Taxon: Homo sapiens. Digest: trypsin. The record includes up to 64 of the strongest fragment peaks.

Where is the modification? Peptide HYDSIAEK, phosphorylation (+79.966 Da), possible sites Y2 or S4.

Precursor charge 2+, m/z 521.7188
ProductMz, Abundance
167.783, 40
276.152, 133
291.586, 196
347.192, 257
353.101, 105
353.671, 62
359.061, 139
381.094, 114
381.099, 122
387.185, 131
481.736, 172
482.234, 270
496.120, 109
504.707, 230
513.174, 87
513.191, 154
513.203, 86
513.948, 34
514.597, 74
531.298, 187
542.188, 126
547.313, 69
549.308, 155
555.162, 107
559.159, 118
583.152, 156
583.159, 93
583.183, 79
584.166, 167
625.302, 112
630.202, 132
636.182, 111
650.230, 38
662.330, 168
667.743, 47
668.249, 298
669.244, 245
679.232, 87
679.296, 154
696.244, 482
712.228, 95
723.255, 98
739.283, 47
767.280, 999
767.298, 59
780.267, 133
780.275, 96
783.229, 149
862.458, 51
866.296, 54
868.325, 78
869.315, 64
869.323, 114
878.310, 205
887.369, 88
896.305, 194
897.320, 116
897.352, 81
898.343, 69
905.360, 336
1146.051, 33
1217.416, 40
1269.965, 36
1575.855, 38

The signal assigned to b2 at 381.094, b3 at 496.120 and y6 at 662.330 is compatible with Y2 and not with S4. Assigned site Y2: HY[Phospho]DSIAEK.

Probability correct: 99%
Peak assignments: 276.152 = y2 | 347.192 = y3 | 353.101 = a2 | 381.094 = b2 | 387.185 = internal-DSIA | 496.120 = b3 | 513.203 = precursor-NH3++ | 547.313 = y5 | 583.152 = b4 | 662.330 = y6 | 696.244 = b5 | 767.280 = b6 | 878.310 = b7-H2O | 887.369 = y7-H2O | 896.305 = b7 | 905.360 = y7